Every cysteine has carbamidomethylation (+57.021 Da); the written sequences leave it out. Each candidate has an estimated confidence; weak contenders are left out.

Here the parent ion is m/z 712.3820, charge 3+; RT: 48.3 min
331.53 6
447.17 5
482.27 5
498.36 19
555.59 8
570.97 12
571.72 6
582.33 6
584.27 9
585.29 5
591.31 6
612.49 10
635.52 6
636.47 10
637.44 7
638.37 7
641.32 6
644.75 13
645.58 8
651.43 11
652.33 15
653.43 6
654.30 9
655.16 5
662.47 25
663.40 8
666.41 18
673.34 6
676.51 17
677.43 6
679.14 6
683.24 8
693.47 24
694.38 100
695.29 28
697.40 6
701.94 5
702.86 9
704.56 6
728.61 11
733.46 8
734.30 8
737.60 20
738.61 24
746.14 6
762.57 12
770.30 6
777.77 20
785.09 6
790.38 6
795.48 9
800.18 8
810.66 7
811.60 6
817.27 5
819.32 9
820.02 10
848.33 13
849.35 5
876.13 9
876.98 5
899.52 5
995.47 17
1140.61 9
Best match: ATVLINGPNFIFDAPQVYR (90%)
PTMs: none | Molecular formula: C100H151N25O27 | Theoretical neutral mass: 2134.1211 Da | Explained intensity: 36% | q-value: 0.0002 | From protein: Bile acid-CoA:amino acid N-acyltransferase (BAAT, F7CVD9) | Position in protein: 301-319 | Species: Equus caballus | Residues the ladder does not order: A1-L4, G7-I11, P15-V17, Y18-R19
Identified fragments: 498.36 [b5], 570.97 [b11++], 612.49 [b6], 644.75 [b12++], 651.43 [b7-H2O], 652.33 [b7-NH3], 653.43 [b7-NH3 isotope], 662.47 [y5], 663.40 [y5 isotope], 676.51 [y11-H2O++], 701.94 [b13++], 728.61 [b14-H2O++], 733.46 [y6], 737.60 [b14++], 762.57 [y13++], 819.32 [y14++], 848.33 [y7], 849.35 [y7 isotope], 876.13 [y15++], 899.52 [b17++], 995.47 [y8], 1140.61 [b11]

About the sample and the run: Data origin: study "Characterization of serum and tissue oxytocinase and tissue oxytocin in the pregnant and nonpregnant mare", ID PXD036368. Organism(s): Equus caballus. Digestion enzyme: trypsin. Spectrometer: Orbitrap Fusion. Fragment masses are of low resolution, good to about 0.5 m/z.